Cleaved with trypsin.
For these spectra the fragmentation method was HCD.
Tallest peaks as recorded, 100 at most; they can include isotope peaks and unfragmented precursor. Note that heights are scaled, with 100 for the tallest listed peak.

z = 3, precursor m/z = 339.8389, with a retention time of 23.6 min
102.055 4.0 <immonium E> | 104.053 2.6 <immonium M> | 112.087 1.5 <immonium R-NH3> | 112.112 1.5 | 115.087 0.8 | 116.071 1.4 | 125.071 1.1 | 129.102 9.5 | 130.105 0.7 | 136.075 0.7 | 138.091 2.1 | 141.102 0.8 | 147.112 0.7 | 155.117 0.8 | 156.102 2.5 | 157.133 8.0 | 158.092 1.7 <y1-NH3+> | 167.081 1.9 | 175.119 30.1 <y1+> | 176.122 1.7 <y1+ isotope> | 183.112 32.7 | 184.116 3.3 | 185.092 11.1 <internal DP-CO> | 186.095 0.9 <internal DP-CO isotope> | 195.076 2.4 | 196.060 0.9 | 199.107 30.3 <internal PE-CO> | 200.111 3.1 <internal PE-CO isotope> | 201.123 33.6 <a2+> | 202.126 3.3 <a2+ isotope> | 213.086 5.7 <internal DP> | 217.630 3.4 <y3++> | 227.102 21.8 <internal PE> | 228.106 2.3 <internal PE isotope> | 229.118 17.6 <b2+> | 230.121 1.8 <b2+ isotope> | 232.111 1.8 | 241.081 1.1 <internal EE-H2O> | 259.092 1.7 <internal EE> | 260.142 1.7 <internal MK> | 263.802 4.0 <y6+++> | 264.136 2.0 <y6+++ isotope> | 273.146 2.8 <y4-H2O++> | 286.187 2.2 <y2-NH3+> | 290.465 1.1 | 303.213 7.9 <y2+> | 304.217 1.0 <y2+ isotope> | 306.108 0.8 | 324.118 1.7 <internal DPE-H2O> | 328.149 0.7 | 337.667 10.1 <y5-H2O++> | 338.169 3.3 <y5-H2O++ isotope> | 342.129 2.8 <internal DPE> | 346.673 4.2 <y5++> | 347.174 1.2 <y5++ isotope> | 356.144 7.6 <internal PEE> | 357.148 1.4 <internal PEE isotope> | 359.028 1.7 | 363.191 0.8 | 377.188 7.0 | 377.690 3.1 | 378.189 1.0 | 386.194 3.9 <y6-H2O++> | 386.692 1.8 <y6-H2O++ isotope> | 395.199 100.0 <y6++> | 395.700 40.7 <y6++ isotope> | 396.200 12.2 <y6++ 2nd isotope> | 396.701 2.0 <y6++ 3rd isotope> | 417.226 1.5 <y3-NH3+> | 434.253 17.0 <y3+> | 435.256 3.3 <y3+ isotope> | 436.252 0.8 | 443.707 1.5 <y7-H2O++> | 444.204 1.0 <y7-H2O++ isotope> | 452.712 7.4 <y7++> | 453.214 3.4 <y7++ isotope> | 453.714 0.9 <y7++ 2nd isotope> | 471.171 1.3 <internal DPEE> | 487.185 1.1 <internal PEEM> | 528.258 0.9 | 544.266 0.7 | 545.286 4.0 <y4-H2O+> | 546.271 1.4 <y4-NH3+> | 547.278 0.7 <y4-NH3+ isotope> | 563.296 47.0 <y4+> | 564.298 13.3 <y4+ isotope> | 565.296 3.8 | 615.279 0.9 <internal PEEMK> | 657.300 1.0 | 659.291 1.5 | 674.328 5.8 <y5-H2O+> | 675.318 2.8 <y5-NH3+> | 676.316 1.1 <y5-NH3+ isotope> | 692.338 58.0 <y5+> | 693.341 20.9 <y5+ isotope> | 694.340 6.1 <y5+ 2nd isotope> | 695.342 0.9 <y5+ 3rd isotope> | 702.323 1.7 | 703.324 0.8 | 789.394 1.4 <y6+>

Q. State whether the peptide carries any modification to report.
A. The answer is no.

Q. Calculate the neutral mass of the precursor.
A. 1016.495 Da, which is the difference m/z − 1.00728 multiplied by 3.

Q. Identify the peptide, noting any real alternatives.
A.
1. LDPEEMKR, probability 99%